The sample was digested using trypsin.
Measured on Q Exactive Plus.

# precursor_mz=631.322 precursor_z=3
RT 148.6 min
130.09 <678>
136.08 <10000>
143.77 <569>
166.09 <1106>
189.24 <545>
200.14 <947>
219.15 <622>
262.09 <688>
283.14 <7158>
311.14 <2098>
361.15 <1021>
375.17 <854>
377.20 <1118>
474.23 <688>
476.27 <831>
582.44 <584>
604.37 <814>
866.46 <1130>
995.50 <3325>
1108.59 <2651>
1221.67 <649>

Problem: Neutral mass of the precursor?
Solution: 1890.944 Da [(m/z − 1.00728) × 3].

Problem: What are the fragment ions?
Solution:
  130.09 y1-17
  136.08 imm. Y
  262.09 int. M[Oxidation]N
  283.14 a2
  311.14 b2
  361.15 int. VM[Oxidation]N
  375.17 int. M[Oxidation]NL
  377.20 y3
  476.27 y4
  604.37 y5
  866.46 y7
  995.50 y8
  1108.59 y9
  1221.67 y10

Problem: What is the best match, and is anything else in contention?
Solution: YFVM[Oxidation]NLIEDFKVTEK
Match probability: 0.99
Competing matches: n/a

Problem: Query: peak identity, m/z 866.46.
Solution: m/z 866.46 is assigned as y7, that is, the last 7 residues (DFKVTEK), charge 1+.

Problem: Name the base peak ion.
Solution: Ion: imm. Y. m/z: 136.08. Corresponds to the immonium ion of tyrosine.

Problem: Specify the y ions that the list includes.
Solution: y3, y4, y5, y7, y8, y9 and y10.